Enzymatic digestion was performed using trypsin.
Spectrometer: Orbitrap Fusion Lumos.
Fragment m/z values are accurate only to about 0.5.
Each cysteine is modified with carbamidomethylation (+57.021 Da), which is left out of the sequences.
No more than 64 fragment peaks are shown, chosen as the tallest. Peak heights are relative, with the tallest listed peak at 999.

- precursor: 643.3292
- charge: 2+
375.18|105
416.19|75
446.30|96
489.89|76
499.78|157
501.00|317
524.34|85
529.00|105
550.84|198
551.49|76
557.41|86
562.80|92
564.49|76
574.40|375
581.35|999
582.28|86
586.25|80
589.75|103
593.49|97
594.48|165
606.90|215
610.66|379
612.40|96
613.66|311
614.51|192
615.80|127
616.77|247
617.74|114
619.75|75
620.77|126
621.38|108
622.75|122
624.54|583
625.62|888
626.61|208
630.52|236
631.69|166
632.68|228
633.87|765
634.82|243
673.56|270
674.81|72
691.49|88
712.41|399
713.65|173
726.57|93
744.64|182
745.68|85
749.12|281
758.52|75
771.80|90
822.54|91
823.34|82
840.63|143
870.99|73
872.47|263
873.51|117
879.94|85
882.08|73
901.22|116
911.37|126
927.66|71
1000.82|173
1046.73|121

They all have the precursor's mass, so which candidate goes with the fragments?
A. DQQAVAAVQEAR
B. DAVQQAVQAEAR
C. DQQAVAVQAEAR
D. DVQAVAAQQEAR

DAVQQAVQAEAR, choice B.

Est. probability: 0.99
Fragment ions:
y3	375.18
y4	446.30
y5	574.40
y6	673.56
y7	744.64
y8	872.47
y9	1000.82
y9^2	501.00
y11^2	586.25
b6	613.66
b7	712.41
b8	840.63
y5-NH3	557.41
y7-H2O	726.57
b5-H2O	524.34
b8-H2O	822.54
p-H2O^2	633.87
y7 13C	745.68
y8 13C	873.51